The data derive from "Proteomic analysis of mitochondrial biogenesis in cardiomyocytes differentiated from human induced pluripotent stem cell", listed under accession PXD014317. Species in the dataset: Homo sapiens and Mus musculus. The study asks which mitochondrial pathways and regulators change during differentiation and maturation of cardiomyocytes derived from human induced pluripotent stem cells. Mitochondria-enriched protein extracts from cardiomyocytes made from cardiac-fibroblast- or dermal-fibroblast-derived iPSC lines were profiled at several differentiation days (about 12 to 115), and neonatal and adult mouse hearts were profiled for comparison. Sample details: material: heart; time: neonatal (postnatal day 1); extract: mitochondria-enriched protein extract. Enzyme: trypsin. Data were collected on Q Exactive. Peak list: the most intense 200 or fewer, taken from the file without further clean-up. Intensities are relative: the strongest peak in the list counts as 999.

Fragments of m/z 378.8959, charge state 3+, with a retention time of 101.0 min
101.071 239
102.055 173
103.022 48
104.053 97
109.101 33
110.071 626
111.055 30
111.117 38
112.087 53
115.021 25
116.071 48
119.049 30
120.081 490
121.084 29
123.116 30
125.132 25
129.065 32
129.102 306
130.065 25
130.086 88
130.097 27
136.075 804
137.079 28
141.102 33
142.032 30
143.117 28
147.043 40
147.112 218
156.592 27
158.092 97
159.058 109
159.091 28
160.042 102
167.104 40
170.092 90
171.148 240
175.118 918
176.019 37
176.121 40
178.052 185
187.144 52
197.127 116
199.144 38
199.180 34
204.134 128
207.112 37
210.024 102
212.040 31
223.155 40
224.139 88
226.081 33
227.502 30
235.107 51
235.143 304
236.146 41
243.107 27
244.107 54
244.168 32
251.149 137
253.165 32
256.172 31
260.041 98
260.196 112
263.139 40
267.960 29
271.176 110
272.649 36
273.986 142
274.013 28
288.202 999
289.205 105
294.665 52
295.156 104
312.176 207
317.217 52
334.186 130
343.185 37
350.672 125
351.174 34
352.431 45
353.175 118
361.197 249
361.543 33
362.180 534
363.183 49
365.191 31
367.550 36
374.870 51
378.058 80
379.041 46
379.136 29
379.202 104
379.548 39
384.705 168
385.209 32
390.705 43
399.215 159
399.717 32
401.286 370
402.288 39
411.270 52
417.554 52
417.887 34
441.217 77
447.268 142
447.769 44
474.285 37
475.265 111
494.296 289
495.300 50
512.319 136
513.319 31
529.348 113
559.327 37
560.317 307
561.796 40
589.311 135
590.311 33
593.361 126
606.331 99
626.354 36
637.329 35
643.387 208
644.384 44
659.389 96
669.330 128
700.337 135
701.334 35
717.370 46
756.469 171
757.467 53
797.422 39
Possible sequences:
1. QLHLNQLIR (99%)
Formula: C50H87N17O13 | Precursor error: -0.9 ppm | Bond coverage: 7 of 8 | Observed mass: 1133.666 Da | Order not fixed by the main ion series: Q1-L2
Peak assignments:
- y1, 175.12
- y2, 288.20
- y3, 401.29
- y4, 529.35
- y5, 643.39
- y6, 756.47
- y7^2, 447.27
- b5, 606.33
- y1-NH3, 158.09
- y2-NH3, 271.18
- y4-NH3, 512.32
- y5-NH3, 626.35
- b2-H2O, 224.14
- b3-H2O, 361.20
- b3-NH3, 362.18
- b4-H2O, 474.29
- b4-NH3, 475.27
- b5-NH3, 589.31
- b5-H2O^2, 294.67
- b5-NH3^2, 295.16
- b6-NH3, 717.37
- a1, 101.07
- internal-LH-CO, 223.16
- internal-NQ, 243.11
- internal-LH, 251.15
- internal-HLN, 365.19
- Imm-H, 110.07
- Imm-R-NH3, 112.09
- y1 M+1, 176.12
- y2 M+1, 289.21
- b3-NH3 M+1, 363.18
- y3 M+1, 402.29
- y7^2 M+1, 447.77
- y4-NH3 M+1, 513.32
- b5-NH3 M+1, 590.31
- y6 M+1, 757.47